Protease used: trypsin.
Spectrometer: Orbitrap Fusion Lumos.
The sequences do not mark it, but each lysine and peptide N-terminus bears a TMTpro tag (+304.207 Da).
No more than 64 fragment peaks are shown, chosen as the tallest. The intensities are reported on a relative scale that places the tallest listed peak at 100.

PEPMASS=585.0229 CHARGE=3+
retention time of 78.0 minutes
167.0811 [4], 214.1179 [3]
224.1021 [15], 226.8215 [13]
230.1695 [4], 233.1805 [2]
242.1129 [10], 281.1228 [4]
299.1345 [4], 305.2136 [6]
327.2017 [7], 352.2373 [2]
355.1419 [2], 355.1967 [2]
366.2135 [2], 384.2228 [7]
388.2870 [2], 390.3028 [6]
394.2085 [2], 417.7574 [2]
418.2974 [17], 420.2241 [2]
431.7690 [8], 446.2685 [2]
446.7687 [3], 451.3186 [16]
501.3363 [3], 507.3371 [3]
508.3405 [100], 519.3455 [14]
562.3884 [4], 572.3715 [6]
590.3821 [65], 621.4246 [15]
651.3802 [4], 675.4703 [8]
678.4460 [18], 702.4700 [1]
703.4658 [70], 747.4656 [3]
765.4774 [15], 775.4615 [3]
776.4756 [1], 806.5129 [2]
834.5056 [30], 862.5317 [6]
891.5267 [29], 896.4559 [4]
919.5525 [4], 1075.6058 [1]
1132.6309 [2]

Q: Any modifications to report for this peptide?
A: No modifications to list.

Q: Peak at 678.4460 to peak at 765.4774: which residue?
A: A difference of 87.0314 is observed; it matches serine (S), residue mass 87.0320.

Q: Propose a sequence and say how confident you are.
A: ITAIMGPSGIGK
ID confidence: 99%

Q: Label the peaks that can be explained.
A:
* 224.1021 = internal GPS-H2O
* 242.1129 = internal GPS
* 299.1345 = internal GPSG
* 305.2136 = tag ion
* 355.1967 = internal PSGI
* 390.3028 = a1
* 418.2974 = b1
* 431.7690 = y6++
* 451.3186 = y1
* 501.3363 = b2-H2O
* 508.3405 = y2
* 519.3455 = b2
* 562.3884 = a3
* 572.3715 = b3-H2O
* 590.3821 = b3
* 621.4246 = y3
* 675.4703 = a4
* 678.4460 = y4
* 703.4658 = b4
* 747.4656 = y5-H2O
* 765.4774 = y5
* 806.5129 = a5
* 834.5056 = b5
* 862.5317 = y6
* 891.5267 = b6
* 919.5525 = y7
* 1075.6058 = b8
* 1132.6309 = b9

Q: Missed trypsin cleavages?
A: Missed cleavages: none.

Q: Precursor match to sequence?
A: The mass error is +0.2 ppm, as the calculated m/z is 585.0228.